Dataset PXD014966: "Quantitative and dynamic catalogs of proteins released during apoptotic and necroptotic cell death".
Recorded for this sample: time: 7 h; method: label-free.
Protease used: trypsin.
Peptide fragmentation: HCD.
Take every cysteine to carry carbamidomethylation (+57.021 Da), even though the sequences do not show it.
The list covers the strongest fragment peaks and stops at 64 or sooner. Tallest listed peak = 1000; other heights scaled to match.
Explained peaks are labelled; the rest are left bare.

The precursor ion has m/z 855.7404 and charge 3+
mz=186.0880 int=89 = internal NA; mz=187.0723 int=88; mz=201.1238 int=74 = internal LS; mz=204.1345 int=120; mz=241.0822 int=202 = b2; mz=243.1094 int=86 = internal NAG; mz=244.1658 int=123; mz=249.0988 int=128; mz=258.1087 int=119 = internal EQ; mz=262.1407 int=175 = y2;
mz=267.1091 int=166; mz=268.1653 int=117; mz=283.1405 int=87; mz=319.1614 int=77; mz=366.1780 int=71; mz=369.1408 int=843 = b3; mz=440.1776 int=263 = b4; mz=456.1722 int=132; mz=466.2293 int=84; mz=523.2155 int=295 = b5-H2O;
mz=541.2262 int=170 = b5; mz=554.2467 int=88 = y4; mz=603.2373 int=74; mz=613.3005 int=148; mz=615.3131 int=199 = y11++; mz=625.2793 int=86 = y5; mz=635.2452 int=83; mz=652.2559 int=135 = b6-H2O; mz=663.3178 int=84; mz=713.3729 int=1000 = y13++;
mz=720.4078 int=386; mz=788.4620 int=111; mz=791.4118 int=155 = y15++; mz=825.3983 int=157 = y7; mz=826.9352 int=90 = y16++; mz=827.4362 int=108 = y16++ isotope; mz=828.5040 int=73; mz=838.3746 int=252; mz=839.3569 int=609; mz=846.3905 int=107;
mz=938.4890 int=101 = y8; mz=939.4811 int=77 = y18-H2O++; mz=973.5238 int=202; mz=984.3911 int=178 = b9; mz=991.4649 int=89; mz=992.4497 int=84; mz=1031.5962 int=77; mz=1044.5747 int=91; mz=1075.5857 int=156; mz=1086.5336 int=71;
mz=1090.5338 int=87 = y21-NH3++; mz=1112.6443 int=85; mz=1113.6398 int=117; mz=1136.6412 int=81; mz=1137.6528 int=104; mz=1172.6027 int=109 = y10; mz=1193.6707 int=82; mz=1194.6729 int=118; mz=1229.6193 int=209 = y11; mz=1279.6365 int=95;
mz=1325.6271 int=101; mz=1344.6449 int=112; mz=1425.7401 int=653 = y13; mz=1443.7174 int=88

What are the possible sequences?
  [Gln->pyro-Glu]-QEQATEENAGVPVGPHLSLAYEDK 0.99

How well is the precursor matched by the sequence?
The mass error is -1.4 ppm, as the calculated m/z is 855.7416.

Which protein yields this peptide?
Paired amphipathic helix protein Sin3a (SIN3A, Q96ST3), residues 761 to 784.

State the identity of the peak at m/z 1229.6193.
The signal at m/z 1229.6193 is annotated y11: the last 11 residues (GPHLSLAYEDK), charge 1+.

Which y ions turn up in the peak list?
y2, y4, y5, y7, y8, y10, y11, y13, y15 and y16.